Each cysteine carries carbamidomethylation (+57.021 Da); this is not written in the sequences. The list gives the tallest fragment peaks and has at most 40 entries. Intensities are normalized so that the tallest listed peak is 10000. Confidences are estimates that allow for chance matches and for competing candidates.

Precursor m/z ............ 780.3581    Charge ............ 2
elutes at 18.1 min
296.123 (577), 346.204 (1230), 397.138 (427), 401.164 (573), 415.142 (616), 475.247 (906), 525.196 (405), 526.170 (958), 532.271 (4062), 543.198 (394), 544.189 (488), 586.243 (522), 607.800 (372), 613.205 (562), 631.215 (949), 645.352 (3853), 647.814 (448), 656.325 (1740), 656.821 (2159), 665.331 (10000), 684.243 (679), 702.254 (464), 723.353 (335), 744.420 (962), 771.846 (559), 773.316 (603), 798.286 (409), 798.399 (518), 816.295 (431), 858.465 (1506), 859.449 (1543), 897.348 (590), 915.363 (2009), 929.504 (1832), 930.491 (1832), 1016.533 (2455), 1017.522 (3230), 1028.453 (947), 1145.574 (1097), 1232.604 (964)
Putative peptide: DDPSQ[Deamidated]SANVLGEAQK (near certain)
Mods: deamidation on Q5 | Elemental formula: C63H102N18O28 | Calculated monoisotopic mass: 1558.7111 Da | Precursor error: -6.1 ppm | Intensity explained: 82% | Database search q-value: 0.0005 | Protein match: Immunoglobulin G-binding protein A (spa, P38507) | Location: 70-84 | Precursor neutral mass: 1558.702 Da
Peaks accounted for: 346.204 y3, 475.247 y4, 532.271 y5, 645.352 y6, 744.420 y7, 858.465 y8, 929.504 y9, 1016.533 y10, 1145.574 y11, 1232.604 y12, 665.331 y13++, 415.142 b4, 544.189 b5, 631.215 b6, 702.254 b7, 816.295 b8, 915.363 b9, 1028.453 b10, 607.800 y12-H2O++, 656.325 y13-H2O++, 656.821 y13-NH3++, 397.138 b4-H2O, 526.170 b5-H2O, 613.205 b6-H2O, 684.243 b7-H2O, 798.286 b8-H2O, 897.348 b9-H2O, 771.846 p-NH3++, 401.164 int. PSQ[Deamidated]S, 586.243 int. PSQ[Deamidated]SAN

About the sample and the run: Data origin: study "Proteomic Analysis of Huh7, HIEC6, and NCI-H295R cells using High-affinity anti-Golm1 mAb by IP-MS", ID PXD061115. Organism of origin: Homo sapiens. Sample details: strain: NCI-H295R; treatment: control IgG pull-down; extract: immunoprecipitation. Digested with trypsin. The spectra were recorded on Bruker Daltonics timsTOF series.